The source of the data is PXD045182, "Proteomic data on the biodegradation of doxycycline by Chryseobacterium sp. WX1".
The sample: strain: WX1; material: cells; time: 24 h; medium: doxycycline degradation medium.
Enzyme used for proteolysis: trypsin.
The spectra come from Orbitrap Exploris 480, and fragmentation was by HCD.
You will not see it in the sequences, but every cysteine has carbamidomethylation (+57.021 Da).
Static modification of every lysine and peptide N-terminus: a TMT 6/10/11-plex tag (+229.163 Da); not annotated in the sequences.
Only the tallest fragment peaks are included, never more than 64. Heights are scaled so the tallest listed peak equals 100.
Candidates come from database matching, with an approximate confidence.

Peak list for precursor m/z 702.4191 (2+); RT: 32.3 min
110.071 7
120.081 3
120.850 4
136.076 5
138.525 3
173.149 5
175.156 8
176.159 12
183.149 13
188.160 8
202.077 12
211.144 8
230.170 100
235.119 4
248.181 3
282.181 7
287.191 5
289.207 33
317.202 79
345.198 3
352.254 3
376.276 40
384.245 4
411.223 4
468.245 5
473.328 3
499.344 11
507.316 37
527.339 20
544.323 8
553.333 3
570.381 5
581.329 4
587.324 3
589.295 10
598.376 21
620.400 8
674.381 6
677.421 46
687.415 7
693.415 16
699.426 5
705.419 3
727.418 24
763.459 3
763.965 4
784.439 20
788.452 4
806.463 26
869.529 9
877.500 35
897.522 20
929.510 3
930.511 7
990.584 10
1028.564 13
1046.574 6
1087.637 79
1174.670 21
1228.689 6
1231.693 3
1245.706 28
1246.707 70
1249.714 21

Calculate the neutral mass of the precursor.
In daltons, 1402.824, from (m/z − 1.00728) × 2.

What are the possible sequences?
SPLAEGIMK - 99%

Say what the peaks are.
376.276 is y1 | 507.316 is y2 | 620.400 is y3 | 677.421 is y4 | 806.463 is y5 | 877.500 is y6 | 990.584 is y7 | 1087.637 is y8 | 544.323 is y8(2+) | 317.202 is b1 | 527.339 is b3 | 598.376 is b4 | 727.418 is b5 | 784.439 is b6 | 897.522 is b7 | 1028.564 is b8 | 788.452 is y5-H2O | 289.207 is a1 | 499.344 is a3 | 570.381 is a4 | 699.426 is a5 | 869.529 is a7 | 693.415 is p-H2O(2+) | 183.149 is int(PL-CO) | 211.144 is int(PL) | 282.181 is int(PLA) | 411.223 is int(PLAE) | 468.245 is int(PLAEG) | 581.329 is int(PLAEGI) | 230.170 is whole tag

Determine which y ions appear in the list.
y1, y2, y3, y4, y5, y6, y7 and y8.

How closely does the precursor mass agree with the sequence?
Calc. m/z 702.4203, error -1.7 ppm.